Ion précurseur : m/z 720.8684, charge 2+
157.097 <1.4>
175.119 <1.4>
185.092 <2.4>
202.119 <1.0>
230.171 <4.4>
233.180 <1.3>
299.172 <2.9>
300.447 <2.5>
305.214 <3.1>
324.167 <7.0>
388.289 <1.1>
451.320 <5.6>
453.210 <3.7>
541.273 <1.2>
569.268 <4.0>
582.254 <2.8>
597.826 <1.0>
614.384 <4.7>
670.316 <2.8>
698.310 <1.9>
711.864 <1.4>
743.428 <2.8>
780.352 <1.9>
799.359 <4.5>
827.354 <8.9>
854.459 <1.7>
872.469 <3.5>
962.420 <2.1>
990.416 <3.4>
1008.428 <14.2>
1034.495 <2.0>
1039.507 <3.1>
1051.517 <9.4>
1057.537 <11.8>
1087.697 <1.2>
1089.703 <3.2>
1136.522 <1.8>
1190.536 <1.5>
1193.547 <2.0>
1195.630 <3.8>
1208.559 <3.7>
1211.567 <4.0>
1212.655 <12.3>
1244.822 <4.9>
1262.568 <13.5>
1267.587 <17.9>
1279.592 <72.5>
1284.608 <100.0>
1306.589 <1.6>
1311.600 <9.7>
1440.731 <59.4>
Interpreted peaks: 1440.731 precursor, 1212.655 y_7, 827.354 b_7, 451.320 y_1, 614.384 y_2, 799.359 a_7, 569.268 b_5, 1195.630 y_7-NH3, 872.469 y_4, 990.416 b_8, 305.214 intact tag, 743.428 y_3, 670.316 a_6, 962.420 a_8, 698.310 b_6, 854.459 y_4-H2O, 711.864 precursor-H2O++, 541.273 a_5, 597.826 y_7-H2O++
Best candidate: (ac)-GEPSREEYK(tmtpro) (90%)
Formula: C56[13C]7H98N14[15N]2O22
Precursor error: +0.4 ppm
From protein: MIF4G domain-containing protein (MIF4GD, A9UHW6)
Location: 2-10
Species: Homo sapiens
Precursor neutral mass: 1439.722 Da
Order taken from the database: G1-E2, P3-R5

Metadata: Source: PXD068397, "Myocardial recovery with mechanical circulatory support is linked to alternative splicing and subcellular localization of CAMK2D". Sample: Homo sapiens. Cleaved with trypsin. The peptides were measured on Q Exactive HF-X. Where isotope peaks gave a fragment's charge, it was converted to its singly charged m/z.